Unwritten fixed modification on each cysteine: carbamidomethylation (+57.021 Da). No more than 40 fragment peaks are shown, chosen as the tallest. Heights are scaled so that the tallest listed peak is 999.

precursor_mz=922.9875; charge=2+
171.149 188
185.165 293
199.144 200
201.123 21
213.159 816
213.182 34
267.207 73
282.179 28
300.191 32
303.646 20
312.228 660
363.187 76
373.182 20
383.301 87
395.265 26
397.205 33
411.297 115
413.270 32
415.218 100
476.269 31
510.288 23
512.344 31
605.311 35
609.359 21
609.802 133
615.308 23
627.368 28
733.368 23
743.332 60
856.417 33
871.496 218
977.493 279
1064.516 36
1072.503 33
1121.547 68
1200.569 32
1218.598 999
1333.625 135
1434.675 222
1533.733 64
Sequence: IVVVTDPGSPFQELSEK (firm, 99%)
Modified residues: none; Calculated monoisotopic mass: 1843.9567 Da; Error: +2.0 ppm; Bond coverage: 12 of 16; Protein: Glucose-6-phosphate isomerase (RAM_14265, A0A9R0NVF2); Position in protein: 168-184; Neutral mass: 1843.960 Da
Peak assignments:
y(3)	363.187
y(4)	476.269
y(5)	605.311
y(6)	733.368
y(8)	977.493
y(9)	1064.516
y(10)	1121.547
y(11)	1218.598
y(11)^2	609.802
y(12)	1333.625
y(13)	1434.675
y(14)	1533.733
b(2)	213.159
b(3)	312.228
b(4)	411.297
b(5)	512.344
b(6)	627.368
b(6)-H2O	609.359
a(2)	185.165
a(4)	383.301
int. VV-CO	171.149
int. VV	199.144
int. VT	201.123
int. VVT-H2O	282.179
int. VVT	300.191
int. VVTD	415.218

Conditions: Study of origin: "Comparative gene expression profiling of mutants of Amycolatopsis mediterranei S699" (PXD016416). The sample was taken from Amycolatopsis mediterranei S699. Experimental condition: material: cells. Digestion of the proteins employed trypsin. Measured on Q Exactive.